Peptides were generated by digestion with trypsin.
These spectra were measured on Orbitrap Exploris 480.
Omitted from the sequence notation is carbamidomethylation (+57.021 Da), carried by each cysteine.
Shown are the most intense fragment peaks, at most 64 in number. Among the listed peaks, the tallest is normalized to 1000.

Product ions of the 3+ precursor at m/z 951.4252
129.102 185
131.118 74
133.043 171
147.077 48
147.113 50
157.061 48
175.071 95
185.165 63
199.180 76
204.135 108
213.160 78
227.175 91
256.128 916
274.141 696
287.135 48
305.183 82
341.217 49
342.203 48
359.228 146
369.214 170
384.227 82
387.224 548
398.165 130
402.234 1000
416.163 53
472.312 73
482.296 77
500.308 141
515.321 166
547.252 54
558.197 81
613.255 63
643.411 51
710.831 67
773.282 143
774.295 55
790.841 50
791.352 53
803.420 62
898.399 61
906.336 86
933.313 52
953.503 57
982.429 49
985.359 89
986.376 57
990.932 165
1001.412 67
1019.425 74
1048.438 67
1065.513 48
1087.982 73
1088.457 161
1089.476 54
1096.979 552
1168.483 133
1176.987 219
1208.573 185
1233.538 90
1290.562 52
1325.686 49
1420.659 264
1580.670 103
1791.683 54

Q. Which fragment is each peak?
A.
m/z 147.113: y1 +K
m/z 204.135: y2 +G
m/z 305.183: y3 +T
m/z 402.234: y4 +P
m/z 515.321: y5 +L
m/z 643.411: y6 +K
m/z 1208.573: y11
m/z 1420.659: y13 +PD
m/z 710.831: y13^2
m/z 1580.670: y14 +C
m/z 790.841: y14^2
m/z 898.399: y16^2 +SQ
m/z 990.932: y18^2 +GQ
m/z 1048.438: y19^2 +D
m/z 1096.979: y20^2 +P
m/z 1176.987: y21^2 +C
m/z 1233.538: y22^2 +L
m/z 175.071: b2 +SS
m/z 274.141: b3 +V
m/z 387.224: b4 +I
m/z 500.308: b5 +L
m/z 129.102: y1-H2O
m/z 384.227: y4-H2O
m/z 982.429: y18-NH3^2
m/z 1087.982: y20-H2O^2
m/z 1088.457: y20-NH3^2
m/z 1168.483: y21-NH3^2
m/z 157.061: b2-H2O
m/z 256.128: b3-H2O
m/z 369.214: b4-H2O
m/z 482.296: b5-H2O
m/z 147.077: a2
m/z 359.228: a4
m/z 472.312: a5
m/z 185.165: internal VI-CO
m/z 199.180: internal IL-CO
m/z 213.160: internal VI
m/z 227.175: internal IL
m/z 398.165: internal PDGQ
m/z 613.255: internal PDGQSQ
m/z 133.043: immonium C(cam)

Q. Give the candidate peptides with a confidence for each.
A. SSVILCPDGQSQCPDGSTCCKLPTGK
Confidence in the match: 99%

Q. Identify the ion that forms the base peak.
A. The m/z 402.234 peak is y4, meaning the last 4 residues (PTGK), charge 1+.

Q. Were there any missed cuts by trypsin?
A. The number of missed sites is 1: after K21.

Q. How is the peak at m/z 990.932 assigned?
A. The signal at m/z 990.932 is annotated y18^2: the last 18 residues (GQSQCPDGSTCCKLPTGK), charge 2+.

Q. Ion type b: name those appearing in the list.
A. b2, b3, b4 and b5.